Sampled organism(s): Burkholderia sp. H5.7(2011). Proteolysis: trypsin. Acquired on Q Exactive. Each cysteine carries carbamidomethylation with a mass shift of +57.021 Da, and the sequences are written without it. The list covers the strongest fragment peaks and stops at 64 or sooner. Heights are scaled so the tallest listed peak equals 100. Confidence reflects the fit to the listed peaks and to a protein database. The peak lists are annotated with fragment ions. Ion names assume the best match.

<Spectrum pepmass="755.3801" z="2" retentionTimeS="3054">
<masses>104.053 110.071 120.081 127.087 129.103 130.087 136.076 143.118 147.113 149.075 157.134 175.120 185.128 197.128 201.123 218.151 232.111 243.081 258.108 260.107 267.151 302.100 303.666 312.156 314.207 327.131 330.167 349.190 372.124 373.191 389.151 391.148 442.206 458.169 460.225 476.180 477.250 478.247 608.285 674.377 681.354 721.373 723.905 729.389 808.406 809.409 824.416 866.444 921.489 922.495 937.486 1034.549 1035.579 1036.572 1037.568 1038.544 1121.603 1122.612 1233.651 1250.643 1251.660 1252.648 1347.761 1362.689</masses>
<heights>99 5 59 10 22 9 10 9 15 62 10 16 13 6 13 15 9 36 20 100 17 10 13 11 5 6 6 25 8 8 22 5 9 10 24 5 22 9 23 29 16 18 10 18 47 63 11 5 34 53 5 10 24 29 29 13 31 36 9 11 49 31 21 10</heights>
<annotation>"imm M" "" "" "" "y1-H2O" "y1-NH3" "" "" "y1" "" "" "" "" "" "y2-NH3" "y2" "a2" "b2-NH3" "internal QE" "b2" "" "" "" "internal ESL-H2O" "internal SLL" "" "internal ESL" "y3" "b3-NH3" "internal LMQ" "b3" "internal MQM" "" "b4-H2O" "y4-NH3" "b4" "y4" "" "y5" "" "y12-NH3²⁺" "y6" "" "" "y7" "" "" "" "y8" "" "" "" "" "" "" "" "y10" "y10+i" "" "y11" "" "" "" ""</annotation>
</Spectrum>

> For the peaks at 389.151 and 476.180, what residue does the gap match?
The distance between the peaks is 87.029, which fits the residue mass of serine (S), 87.032.

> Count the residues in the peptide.
It has 13 residues.

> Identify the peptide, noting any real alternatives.
MQESLLSLMQMAK
How sure: 99%

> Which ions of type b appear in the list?
b2, b3 and b4.

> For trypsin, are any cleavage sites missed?
None.